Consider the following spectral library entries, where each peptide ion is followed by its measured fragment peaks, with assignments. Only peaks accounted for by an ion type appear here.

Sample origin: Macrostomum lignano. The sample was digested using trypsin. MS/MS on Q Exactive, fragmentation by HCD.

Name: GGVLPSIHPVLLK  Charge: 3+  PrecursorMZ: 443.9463
* Ion at 706.462, int. 0.138 = y6
* Ion at 569.402, int. 0.657 = y5
* Ion at 502.319, int. 0.408 = y9(2+)
* Ion at 453.790, int. 0.128 = y8(2+)
* Ion at 435.235, int. 0.291 = internal PSIH
* Ion at 423.295, int. 0.128 = internal PVLL
* Ion at 373.281, int. 0.152 = y3
* Ion at 353.734, int. 0.160 = y6(2+)
* Ion at 338.181, int. 0.152 = internal SIH
* Ion at 310.212, int. 0.338 = internal VLP
* Ion at 298.176, int. 0.159 = internal LPS
* Ion at 280.166, int. 0.163 = internal LPS-H2O
* Ion at 260.197, int. 0.320 = y2
* Ion at 251.151, int. 0.136 = internal IH
* Ion at 235.119, int. 0.175 = internal HP
* Ion at 214.119, int. 0.836 = b3
* Ion at 197.129, int. 0.236 = internal PV
* Ion at 186.124, int. 0.186 = a3
* Ion at 185.092, int. 0.407 = internal PS
* Ion at 169.134, int. 0.183 = internal PV-CO
* Ion at 167.082, int. 0.212 = internal PS-H2O
* Ion at 157.097, int. 0.329 = internal GV
* Ion at 147.113, int. 0.719 = y1
* Ion at 130.087, int. 0.543 = y1-NH3
* Ion at 129.102, int. 1.000 = y1-H2O
* Ion at 115.050, int. 0.134 = b2
* Ion at 110.072, int. 0.881 = imm(H)
ID confidence: confident

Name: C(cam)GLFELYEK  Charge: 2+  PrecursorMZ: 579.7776
* Ion at 828.415, int. 0.306 = y6
* Ion at 681.347, int. 0.167 = y5
* Ion at 552.303, int. 0.245 = y4
* Ion at 439.219, int. 0.338 = y3
* Ion at 390.202, int. 0.360 = internal LFE
* Ion at 331.143, int. 0.715 = b3
* Ion at 303.149, int. 0.126 = a3
* Ion at 293.113, int. 0.141 = internal YE
* Ion at 277.119, int. 0.427 = internal FE
* Ion at 276.155, int. 0.287 = y2
* Ion at 258.145, int. 0.357 = y2-H2O
* Ion at 249.123, int. 0.160 = internal FE-CO
* Ion at 243.134, int. 0.138 = internal EL
* Ion at 218.060, int. 1.000 = b2
* Ion at 215.140, int. 0.099 = internal EL-CO
* Ion at 190.065, int. 0.309 = a2
* Ion at 147.113, int. 0.425 = y1
* Ion at 136.076, int. 0.582 = imm(Y)
* Ion at 133.043, int. 0.489 = a1
* Ion at 130.087, int. 0.354 = y1-NH3
* Ion at 129.102, int. 0.518 = y1-H2O
* Ion at 120.081, int. 0.940 = imm(F)
* Ion at 102.055, int. 0.099 = imm(E)
ID confidence: confident

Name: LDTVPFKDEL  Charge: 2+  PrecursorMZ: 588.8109
* Ion at 748.388, int. 0.991 = y6
* Ion at 730.375, int. 0.125 = y6-H2O
* Ion at 651.335, int. 0.146 = y5
* Ion at 617.294, int. 0.352 = internal PFKDE
* Ion at 504.267, int. 0.470 = y4
* Ion at 488.251, int. 0.388 = internal PFKD
* Ion at 411.224, int. 0.138 = b4-H2O
* Ion at 374.697, int. 0.197 = y6(2+)
* Ion at 373.224, int. 0.303 = internal PFK
* Ion at 330.166, int. 0.703 = b3
* Ion at 312.155, int. 1.000 = b3-H2O
* Ion at 276.171, int. 0.196 = internal FK
* Ion at 245.129, int. 0.305 = internal PF
* Ion at 229.118, int. 0.794 = b2
* Ion at 217.134, int. 0.298 = internal PF-CO
* Ion at 217.082, int. 0.145 = internal DT
* Ion at 201.124, int. 0.405 = a2
* Ion at 120.081, int. 0.342 = imm(F)
ID confidence: confident

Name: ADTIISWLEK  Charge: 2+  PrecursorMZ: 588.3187
* Ion at 888.521, int. 0.176 = y7
* Ion at 775.436, int. 0.930 = y6
* Ion at 662.352, int. 0.630 = y5
* Ion at 575.320, int. 0.241 = y4
* Ion at 389.240, int. 0.477 = y3
* Ion at 387.203, int. 0.380 = internal ISW
* Ion at 383.192, int. 0.167 = b4-H2O
* Ion at 369.192, int. 0.384 = internal ISW-H2O
* Ion at 288.119, int. 0.672 = b3
* Ion at 276.156, int. 0.449 = y2
* Ion at 274.119, int. 0.416 = internal SW
* Ion at 270.109, int. 0.773 = b3-H2O
* Ion at 258.145, int. 0.378 = y2-H2O
* Ion at 243.134, int. 0.138 = internal LE
* Ion at 217.082, int. 0.154 = internal DT
* Ion at 215.140, int. 0.316 = internal TI
* Ion at 201.123, int. 0.186 = internal IS
* Ion at 199.071, int. 0.121 = internal DT-H2O
* Ion at 197.129, int. 0.233 = internal TI-H2O
* Ion at 187.144, int. 1.000 = internal TI-CO
* Ion at 187.072, int. 0.462 = b2
* Ion at 159.092, int. 0.701 = imm(W)
* Ion at 159.077, int. 0.320 = a2
* Ion at 147.113, int. 0.309 = y1
* Ion at 130.086, int. 0.210 = y1-NH3
* Ion at 129.102, int. 0.505 = y1-H2O
ID confidence: confident